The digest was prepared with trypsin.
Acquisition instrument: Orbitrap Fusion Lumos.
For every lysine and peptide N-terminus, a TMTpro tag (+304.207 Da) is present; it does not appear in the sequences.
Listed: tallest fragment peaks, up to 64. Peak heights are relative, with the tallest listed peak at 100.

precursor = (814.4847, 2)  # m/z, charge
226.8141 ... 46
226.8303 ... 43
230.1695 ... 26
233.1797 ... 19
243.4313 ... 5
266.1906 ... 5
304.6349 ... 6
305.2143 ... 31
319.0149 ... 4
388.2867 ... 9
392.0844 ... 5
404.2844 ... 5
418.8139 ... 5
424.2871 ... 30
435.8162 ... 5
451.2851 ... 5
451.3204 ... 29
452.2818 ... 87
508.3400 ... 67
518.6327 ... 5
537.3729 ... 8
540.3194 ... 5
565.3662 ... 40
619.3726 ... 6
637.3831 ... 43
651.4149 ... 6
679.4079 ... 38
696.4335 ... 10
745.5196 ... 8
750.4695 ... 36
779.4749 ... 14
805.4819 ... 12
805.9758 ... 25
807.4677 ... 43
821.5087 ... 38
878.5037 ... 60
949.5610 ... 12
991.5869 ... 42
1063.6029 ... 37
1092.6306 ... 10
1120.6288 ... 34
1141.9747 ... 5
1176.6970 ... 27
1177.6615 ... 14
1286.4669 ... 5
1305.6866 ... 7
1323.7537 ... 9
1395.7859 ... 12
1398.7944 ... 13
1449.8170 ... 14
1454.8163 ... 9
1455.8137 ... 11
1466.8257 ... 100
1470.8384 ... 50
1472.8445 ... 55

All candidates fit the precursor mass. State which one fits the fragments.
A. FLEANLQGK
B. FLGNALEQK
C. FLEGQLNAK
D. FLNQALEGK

D

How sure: secure, 99%
Identified fragments:
m/z 305.21: intact tag
m/z 424.29: a1
m/z 451.32: y1
m/z 452.28: b1
m/z 508.34: y2
m/z 537.37: a2
m/z 565.37: b2
m/z 619.37: y3-H2O
m/z 637.38: y3
m/z 651.41: a3
m/z 679.41: b3
m/z 750.47: y4
m/z 779.47: a4
m/z 805.48: p-H2O 2+
m/z 805.98: p-NH3 2+
m/z 807.47: b4
m/z 821.51: y5
m/z 878.50: b5
m/z 949.56: y6
m/z 991.59: b6
m/z 1063.60: y7
m/z 1092.63: a7
m/z 1120.63: b7
m/z 1176.70: y8
m/z 1177.66: b8